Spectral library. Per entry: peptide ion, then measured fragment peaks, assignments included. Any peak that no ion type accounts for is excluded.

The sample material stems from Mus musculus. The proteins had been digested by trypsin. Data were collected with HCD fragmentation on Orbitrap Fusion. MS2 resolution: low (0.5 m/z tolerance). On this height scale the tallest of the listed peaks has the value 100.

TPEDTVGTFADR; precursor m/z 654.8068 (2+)
	171.1; 26% [a(2)]
	175.2; 29% [y(1)]
	199.1; 34% [b(2)]
	310.2; 9% [b(3)-H2O]
	328.2; 15% [b(3)]
	361.2; 7% [y(3)]
	425.2; 10% [b(4)-H2O]
	443.2; 28% [b(4)]
	508.3; 14% [y(4)]
	526.3; 10% [b(5)-H2O]
	544.3; 10% [b(5)]
	595.5; 20% [y(11)-H2O 2+]
	604.6; 85% [y(11) 2+]
	609.3; 14% [y(5)]
	666.4; 100% [y(6)]
	667.4; 32% [y(6) 13C]
	765.4; 45% [y(7)]
	766.4; 17% [y(7) 13C]
	783.5; 3% [b(8)-H2O]
	848.4; 2% [y(8)-H2O]
	849.5; 9% [y(8)-NH3]
	866.5; 39% [y(8)]
	867.5; 19% [y(8) 13C]
	963.5; 5% [y(9)-H2O]
	981.5; 63% [y(9)]
	982.5; 32% [y(9) 13C]
	1092.5; 10% [y(10)-H2O]
	1110.6; 55% [y(10)]
	1111.5; 35% [y(10) 13C]
	1134.5; 1% [b(11)]
	1207.6; 6% [y(11)]
	1208.5; 4% [y(11) 13C]
Certainty: secure

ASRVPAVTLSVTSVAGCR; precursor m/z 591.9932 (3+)
	159.1; 28% [b(2)]
	175.1; 31% [y(1)]
	261.2; 18% [y(2)-NH3]
	335.1; 23% [y(3)]
	341.3; 18% [b(7) 2+]
	391.8; 34% [b(8) 2+]
	406.2; 42% [y(4)]
	439.2; 22% [b(9)-H2O 2+]
	448.5; 20% [b(9) 2+]
	483.0; 38% [b(10)-H2O 2+]
	492.1; 30% [b(10) 2+]
	505.3; 22% [y(5)]
	586.1; 23% [precursor-H2O 3+]
	681.4; 52% [b(7)]
	693.4; 100% [y(7)]
	694.4; 42% [y(7) 13C]
	730.5; 31% [y(15) 2+]
	782.4; 39% [b(8)]
	792.4; 63% [y(8)]
	879.4; 70% [y(9)]
	880.5; 31% [y(9) 13C]
	895.6; 16% [b(9)]
	982.6; 21% [b(10)]
	1081.6; 7% [b(11)]
Certainty: secure

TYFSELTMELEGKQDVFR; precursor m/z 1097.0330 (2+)
	120.2; 27% [imm F]
	136.1; 31% [imm Y]
	175.2; 46% [y(1)]
	237.1; 48% [a(2)]
	265.1; 52% [b(2)]
	412.2; 37% [b(3)]
	421.3; 40% [y(3)]
	536.3; 25% [y(4)]
	610.3; 44% [b(5)-H2O]
	628.2; 39% [b(5)]
	664.4; 33% [y(5)]
	723.4; 24% [b(6)-H2O]
	727.1; 26% [y(12) 2+]
	741.4; 33% [b(6)]
	783.5; 36% [y(13) 2+]
	824.5; 28% [b(7)-H2O]
	849.4; 100% [y(7)]
	850.5; 38% [y(7) 13C]
	891.7; 59% [y(15) 2+]
	965.2; 97% [y(16) 2+]
	978.5; 73% [y(8)]
	979.5; 35% [y(8) 13C]
	1087.8; 56% [precursor-H2O 2+]
	1091.6; 86% [y(9)]
	1215.7; 26% [b(10)]
	1220.7; 68% [y(10)]
	1221.6; 46% [y(10) 13C]
	1351.7; 88% [y(11)]
	1352.7; 36% [y(11) 13C]
	1452.7; 73% [y(12)]
	1453.6; 24% [y(12) 13C]
Certainty: secure